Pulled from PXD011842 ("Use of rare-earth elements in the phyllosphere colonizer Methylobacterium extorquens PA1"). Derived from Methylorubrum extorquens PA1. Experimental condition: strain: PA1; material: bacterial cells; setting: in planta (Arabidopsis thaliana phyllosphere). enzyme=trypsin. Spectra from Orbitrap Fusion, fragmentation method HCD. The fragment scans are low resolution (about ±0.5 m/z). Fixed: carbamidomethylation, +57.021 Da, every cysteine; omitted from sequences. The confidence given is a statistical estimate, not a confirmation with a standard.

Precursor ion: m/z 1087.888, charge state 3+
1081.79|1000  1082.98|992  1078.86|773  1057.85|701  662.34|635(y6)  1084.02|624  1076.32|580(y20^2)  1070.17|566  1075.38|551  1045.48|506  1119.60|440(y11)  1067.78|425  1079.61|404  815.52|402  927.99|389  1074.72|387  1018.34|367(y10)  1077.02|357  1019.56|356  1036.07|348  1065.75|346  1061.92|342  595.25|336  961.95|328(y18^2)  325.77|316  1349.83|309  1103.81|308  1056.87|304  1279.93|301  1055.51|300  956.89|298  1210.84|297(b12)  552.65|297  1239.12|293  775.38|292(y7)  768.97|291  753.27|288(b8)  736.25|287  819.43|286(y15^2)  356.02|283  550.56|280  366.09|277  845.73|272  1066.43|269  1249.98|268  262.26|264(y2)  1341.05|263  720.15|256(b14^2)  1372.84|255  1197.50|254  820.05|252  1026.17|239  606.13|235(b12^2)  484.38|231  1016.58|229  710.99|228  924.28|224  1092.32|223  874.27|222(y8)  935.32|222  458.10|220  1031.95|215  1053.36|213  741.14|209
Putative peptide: GGSVLLEPVMKVEVVSPEEYTGSVIGDLN(+0.98)SR
Match confidence: leaning